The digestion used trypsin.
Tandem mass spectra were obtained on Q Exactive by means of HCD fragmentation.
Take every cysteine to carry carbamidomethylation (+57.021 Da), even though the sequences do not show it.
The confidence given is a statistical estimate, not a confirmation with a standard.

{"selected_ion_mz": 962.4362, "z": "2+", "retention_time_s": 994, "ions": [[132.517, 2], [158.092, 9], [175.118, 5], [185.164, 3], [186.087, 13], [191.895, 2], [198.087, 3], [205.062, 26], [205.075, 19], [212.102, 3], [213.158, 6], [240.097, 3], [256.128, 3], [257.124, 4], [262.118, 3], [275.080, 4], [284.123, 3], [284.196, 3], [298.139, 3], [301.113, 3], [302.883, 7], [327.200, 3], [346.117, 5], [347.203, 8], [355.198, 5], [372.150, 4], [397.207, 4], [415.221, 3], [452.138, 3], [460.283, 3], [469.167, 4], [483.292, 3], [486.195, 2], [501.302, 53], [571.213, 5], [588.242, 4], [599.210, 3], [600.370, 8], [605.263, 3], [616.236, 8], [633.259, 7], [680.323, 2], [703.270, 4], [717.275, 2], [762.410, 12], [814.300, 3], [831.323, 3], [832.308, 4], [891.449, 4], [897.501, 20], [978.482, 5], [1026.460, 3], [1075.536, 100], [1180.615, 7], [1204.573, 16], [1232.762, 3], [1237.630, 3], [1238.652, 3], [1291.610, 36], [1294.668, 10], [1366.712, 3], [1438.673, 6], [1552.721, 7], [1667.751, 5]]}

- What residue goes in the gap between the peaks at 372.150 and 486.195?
  The gap equals 114.045 and corresponds to asparagine (N), which has a residue mass of 114.043.

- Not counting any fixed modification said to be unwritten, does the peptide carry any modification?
  No modification to report.

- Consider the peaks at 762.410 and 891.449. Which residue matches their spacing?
  The observed gap, 129.039, agrees with the residue mass of glutamate (E), 129.043.

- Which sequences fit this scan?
  NAADNFSEPSESSGAITAR
Estimated confidence: confident, 99%
Also possible: none found

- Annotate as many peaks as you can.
  158.09 = a2; 175.12 = y1; 186.09 = b2; 240.10 = b3-NH3; 257.12 = b3; 262.12 = internal NF; 301.11 = internal ADN; 347.20 = y3; 372.15 = b4; 460.28 = y4; 469.17 = b5-NH3; 486.20 = b5; 605.26 = a6; 616.24 = b6-NH3; 633.26 = b6; 703.27 = b7-NH3; 762.41 = y8; 831.32 = b8-H2O; 832.31 = b8-NH3; 891.45 = y9; 978.48 = y10; 1075.54 = y11; 1204.57 = y12; 1291.61 = y13; 1438.67 = y14; 1552.72 = y15; 1667.75 = y16